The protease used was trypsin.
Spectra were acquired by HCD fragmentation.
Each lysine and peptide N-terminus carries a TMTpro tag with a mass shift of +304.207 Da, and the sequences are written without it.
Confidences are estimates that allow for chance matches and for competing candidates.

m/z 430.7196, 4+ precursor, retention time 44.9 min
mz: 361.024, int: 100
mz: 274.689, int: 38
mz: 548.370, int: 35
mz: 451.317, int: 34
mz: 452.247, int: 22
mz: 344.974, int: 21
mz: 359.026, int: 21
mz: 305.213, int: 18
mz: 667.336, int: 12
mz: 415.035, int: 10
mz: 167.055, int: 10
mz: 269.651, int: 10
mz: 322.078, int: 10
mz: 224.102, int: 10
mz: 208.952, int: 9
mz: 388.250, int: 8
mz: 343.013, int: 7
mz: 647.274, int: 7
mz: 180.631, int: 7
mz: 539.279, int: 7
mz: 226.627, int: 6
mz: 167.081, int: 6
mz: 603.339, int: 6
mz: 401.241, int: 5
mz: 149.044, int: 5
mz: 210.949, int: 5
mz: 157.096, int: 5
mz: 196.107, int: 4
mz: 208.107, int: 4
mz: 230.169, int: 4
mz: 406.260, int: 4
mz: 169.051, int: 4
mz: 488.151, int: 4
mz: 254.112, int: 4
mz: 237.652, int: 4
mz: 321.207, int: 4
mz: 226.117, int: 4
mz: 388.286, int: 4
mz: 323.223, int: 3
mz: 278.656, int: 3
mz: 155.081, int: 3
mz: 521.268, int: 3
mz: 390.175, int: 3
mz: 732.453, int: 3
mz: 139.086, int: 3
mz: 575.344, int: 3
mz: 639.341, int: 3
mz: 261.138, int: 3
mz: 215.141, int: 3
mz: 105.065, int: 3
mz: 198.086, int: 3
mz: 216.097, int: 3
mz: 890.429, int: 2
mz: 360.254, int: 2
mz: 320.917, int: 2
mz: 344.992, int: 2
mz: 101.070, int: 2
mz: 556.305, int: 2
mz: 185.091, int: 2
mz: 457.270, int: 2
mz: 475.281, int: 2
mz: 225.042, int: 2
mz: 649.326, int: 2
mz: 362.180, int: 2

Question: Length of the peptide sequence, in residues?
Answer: It has 10 residues.

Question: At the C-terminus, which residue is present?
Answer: Residue: lysine (K).

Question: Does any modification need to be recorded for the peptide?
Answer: Yes. On the peptide: oxidation on M1 and phosphorylation on S6.

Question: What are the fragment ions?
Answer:
451.317 y1
548.370 y2
274.689 y2^2+
732.453 y4
452.247 b1
539.279 b2
667.336 b3
401.241 y5-H3PO4^2+
475.281 b2-CH4SO
521.268 b2-H2O
603.339 b3-CH4SO
649.326 b3-H2O
890.429 b6-H3PO4
639.341 a3
322.078 internal-PGS[Phospho]
101.070 imm Q
305.213 intact tag

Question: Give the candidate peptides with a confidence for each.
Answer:
#1 M[Oxidation]SQPGS[Phospho]PSPK [fairly high, 95%]